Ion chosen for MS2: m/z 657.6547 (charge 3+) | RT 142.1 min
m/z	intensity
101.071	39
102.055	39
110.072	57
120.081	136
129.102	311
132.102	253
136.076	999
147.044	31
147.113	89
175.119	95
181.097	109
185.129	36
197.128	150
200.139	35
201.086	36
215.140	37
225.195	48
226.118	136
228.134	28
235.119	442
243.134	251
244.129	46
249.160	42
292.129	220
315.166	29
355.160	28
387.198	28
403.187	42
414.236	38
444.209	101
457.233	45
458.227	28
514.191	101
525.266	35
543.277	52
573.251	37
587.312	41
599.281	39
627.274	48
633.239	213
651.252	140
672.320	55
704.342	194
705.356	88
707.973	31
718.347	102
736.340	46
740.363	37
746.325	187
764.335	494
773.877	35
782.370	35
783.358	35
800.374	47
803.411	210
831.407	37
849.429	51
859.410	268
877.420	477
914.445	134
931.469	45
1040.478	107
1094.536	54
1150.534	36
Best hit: HPWDDILYQVDKAEEL (confident, 99%)
Modifications: none
Molecular formula: C90H131N21O29
Calculated monoisotopic mass: 1969.9422 Da
Precursor error: +0.1 ppm
Matched intensity: 74%
Cleavages seen: 8 of 15
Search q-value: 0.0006
Source protein: ATP-citrate synthase (ATP-citrate (Pro-S-)-lyase) (NAMH_0714, B9L917)
Measured neutral mass: 1969.942 Da
Stretches of unproven order: H1-P2, W3-D5, D11-E15
Annotated peaks:
101.071 imm. Q
102.055 imm. E
110.072 imm. H
132.102 y1
136.076 imm. Y
200.139 internal KA
201.086 internal AE
228.134 internal QV
235.119 b2
243.134 y2-H2O
244.129 internal DK
292.129 internal YQ
315.166 internal DKA
403.187 b3-H2O
414.236 internal VDKA
444.209 internal DKAE
457.233 y8-H2O++
458.227 internal KAEE
514.191 internal PWDD
627.274 internal PWDDI
633.239 b5-H2O
651.252 b5
704.342 y6
736.340 a6
740.363 internal PWDDIL
746.325 b6-H2O
764.335 b6
803.411 y7
849.429 a7
859.410 b7-H2O
877.420 b7
914.445 y8-NH3
931.469 y8
1040.478 b8
1094.536 y9
1150.534 b9-H2O

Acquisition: In terms of species, the sample is from Nautilia sp. PV-1. Sample details: strain: PV-1; material: cells; genome: NZ_CP026530. The proteins underwent trypsin digestion. MS/MS acquired on Q Exactive HF.